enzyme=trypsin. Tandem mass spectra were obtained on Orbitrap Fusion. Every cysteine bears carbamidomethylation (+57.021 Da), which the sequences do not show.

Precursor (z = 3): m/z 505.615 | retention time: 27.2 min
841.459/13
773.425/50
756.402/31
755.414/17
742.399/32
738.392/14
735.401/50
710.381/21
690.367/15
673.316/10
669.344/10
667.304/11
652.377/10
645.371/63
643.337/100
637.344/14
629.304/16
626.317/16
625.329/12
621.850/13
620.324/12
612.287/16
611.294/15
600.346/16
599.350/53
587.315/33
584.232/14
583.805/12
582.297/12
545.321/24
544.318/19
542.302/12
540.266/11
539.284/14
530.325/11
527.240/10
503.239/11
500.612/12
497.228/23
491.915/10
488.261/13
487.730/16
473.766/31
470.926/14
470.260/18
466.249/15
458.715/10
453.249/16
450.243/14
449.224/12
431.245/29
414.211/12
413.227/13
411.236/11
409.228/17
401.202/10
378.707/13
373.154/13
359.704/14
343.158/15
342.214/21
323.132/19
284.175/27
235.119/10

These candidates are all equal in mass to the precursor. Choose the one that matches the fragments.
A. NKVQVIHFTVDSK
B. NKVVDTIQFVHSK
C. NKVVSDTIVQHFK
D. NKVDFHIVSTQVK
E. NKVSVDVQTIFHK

NKVSVDVQTIFHK, labeled E. b and y ions that find a matching peak: 2 for A, 2 for B, 4 for C, 2 for D and 9 for E.

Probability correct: 99%
What each peak is: 643.337 b6, 645.371 y5, 773.425 y6, 587.315 y10++, 742.399 b7, 756.402 y6-NH3, 431.245 y3, 284.175 y2, 342.214 b3, 544.318 y4, 755.414 y6-H2O, 626.317 b6-NH3, 343.158 int DVQ, 378.707 y6-NH3++, 413.227 y3-H2O, 414.211 y3-NH3, 625.329 b6-H2O, 411.236 b4-H2O, 401.202 int VSVD